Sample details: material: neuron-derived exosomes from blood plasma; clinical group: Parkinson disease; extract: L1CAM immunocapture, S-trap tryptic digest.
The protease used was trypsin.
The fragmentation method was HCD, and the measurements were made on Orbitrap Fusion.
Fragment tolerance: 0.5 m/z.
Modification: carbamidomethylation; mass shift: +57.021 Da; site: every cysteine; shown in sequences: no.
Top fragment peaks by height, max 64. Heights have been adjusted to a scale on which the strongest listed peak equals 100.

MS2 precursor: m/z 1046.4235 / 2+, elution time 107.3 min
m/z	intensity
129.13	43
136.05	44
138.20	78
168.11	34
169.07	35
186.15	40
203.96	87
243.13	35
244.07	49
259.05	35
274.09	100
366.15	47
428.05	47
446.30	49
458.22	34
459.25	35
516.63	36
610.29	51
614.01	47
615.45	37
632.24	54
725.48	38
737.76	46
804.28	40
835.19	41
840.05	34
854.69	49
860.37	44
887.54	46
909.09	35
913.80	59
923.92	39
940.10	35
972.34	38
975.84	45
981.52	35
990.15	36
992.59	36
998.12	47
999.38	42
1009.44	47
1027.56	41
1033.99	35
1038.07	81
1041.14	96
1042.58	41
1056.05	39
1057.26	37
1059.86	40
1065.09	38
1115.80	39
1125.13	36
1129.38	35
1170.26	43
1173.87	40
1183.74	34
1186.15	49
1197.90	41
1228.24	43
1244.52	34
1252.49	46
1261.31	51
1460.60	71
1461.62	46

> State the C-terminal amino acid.
Residue: lysine (K).

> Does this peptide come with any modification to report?
No reportable modification.

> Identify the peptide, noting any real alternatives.
KDSDWPFCSDEDWNYK
Probability correct: 99%

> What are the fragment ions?
y1-H2O = 129.13; imm Y = 136.05; b2 = 244.07; b4 = 446.30; y4 = 610.29; b5 = 632.24; y11 = 1460.60; y11 M+1 = 1461.62

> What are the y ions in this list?
y4 and y11.

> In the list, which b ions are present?
b2, b4 and b5.

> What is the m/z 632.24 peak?
m/z 632.24 is labelled b5, which refers to the first 5 residues (KDSDW), charge 1+.